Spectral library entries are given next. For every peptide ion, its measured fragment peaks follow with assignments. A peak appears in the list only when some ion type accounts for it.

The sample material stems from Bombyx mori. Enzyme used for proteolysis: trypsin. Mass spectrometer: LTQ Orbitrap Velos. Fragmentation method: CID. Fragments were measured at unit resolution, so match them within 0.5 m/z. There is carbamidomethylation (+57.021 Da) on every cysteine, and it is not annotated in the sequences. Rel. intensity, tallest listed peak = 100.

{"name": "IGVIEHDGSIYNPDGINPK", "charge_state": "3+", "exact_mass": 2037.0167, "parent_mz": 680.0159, "mz": [358.22,359.26,528.46,529.40,643.55,650.25,698.68,722.55,740.48,741.53,854.66,855.60,885.14,908.62,1003.69,1004.66,1017.61,1018.66,1021.72,1022.74,1184.87,1186.02,1298.86,1299.85], "intensity": [10,2,12,2,6,13,2,2,100,31,31,10,4,7,5,3,14,4,9,4,10,6,7,3], "annotation": ["y3","y3 isotope","y5","y5 isotope","y6","b12++","b13++","y7-H2O","y7","y7 isotope","y8","y8 isotope","y16++","b9","b10-H2O","b10-H2O isotope","y9","y9 isotope","b10","b10 isotope","b11","b11 isotope","b12","b12 isotope"]}
Posterior probability: 99%